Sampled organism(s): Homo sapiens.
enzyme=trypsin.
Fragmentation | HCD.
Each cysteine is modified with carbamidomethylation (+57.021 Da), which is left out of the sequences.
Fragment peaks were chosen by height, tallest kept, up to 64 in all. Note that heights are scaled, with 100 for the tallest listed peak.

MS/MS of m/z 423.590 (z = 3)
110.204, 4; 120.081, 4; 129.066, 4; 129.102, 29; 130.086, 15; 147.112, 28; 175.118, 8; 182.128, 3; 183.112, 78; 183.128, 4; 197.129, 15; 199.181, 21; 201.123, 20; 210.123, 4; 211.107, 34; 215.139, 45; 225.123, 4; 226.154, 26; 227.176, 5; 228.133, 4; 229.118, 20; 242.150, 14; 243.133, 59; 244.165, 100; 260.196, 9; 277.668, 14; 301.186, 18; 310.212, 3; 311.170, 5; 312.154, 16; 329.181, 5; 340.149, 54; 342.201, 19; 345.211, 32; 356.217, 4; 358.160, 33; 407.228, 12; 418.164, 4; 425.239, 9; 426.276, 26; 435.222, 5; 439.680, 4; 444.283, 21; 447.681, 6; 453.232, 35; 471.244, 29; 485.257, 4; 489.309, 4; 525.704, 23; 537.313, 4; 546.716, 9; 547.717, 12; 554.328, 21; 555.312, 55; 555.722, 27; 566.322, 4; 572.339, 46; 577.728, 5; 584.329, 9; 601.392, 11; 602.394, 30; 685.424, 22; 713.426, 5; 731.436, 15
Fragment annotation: y1-H2O (129.102), y1-NH3 (130.086), y1 (147.112), LI-CO internal (199.181), a2 (201.123), b2-H2O (211.107), EL-CO internal (215.139), EL-H2O internal (225.123), y2-H2O (226.154), LI internal (227.176), QV internal (228.133), b2 (229.118), IQ internal (242.150), EL internal (243.133), y2 (244.165), y5-H2O²⁺ (277.668), QVT-H2O internal (311.170), QVT internal (329.181), b3-H2O (340.149), VEL internal (342.201), y3 (345.211), ELI internal (356.217), b3 (358.160), y4 (444.283), b4-H2O (453.232), b4 (471.244), y5-H2O (554.328), y5-NH3 (555.312), b5-H2O (566.322), y5 (572.339), b5 (584.329), y6 (685.424)
Sequence: EVELIIQVTPK - 90%
Elemental formula: C58H101N13O18
Calculated mass: 1267.7388 Da
Bond coverage: 9 of 10